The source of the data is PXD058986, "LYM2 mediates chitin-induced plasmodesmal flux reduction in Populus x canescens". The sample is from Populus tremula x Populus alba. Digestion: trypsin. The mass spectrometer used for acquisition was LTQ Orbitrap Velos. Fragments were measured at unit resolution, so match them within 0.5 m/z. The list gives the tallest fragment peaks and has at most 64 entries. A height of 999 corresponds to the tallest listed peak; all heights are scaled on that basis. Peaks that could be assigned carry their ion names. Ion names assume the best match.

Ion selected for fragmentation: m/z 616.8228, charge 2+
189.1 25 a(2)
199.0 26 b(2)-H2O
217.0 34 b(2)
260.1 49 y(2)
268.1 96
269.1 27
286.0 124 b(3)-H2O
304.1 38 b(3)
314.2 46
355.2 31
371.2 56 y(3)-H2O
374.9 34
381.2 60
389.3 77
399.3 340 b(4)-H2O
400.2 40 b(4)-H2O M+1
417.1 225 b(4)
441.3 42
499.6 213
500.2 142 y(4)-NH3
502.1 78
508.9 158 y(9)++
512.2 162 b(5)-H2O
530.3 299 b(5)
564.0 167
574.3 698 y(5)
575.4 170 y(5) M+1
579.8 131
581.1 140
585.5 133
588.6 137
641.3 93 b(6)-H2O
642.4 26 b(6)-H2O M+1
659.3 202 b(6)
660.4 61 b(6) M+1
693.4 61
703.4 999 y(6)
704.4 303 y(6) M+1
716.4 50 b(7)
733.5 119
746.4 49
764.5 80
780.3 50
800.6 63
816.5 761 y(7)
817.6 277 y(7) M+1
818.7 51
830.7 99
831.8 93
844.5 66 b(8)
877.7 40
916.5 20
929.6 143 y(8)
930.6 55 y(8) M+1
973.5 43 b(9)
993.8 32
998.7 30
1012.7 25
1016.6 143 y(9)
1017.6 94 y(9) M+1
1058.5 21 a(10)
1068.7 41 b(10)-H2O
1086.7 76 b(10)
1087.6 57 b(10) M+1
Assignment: DTSLIEGQELK
Reliability: very high, 99%
Calculated mass: 1231.6296 Da; Precursor error: +1.2 ppm; Matched intensity: 73%; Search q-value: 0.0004; Measured neutral mass: 1231.631 Da